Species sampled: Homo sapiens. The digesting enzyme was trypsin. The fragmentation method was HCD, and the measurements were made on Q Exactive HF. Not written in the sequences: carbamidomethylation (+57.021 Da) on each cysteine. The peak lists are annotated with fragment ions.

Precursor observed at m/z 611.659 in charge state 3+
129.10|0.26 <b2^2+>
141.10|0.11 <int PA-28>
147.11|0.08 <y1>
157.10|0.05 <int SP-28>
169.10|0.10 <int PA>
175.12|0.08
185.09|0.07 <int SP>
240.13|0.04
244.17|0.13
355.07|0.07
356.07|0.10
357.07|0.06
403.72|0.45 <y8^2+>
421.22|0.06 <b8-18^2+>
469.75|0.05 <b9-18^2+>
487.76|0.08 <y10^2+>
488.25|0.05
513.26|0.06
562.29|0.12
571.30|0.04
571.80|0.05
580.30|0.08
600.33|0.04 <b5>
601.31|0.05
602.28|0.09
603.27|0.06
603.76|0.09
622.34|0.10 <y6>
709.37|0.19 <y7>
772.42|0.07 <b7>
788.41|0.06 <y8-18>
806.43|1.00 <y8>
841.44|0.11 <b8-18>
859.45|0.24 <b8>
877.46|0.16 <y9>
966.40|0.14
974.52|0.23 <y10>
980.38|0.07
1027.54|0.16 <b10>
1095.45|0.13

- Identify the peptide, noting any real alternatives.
  KKEVDATSPAPSTSSTVK, 0.99

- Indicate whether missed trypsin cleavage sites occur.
  2 altogether: after K1 and K2.

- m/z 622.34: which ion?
  The annotation at m/z 622.34 is y6, which stands for the last 6 residues (TSSTVK), charge 1+.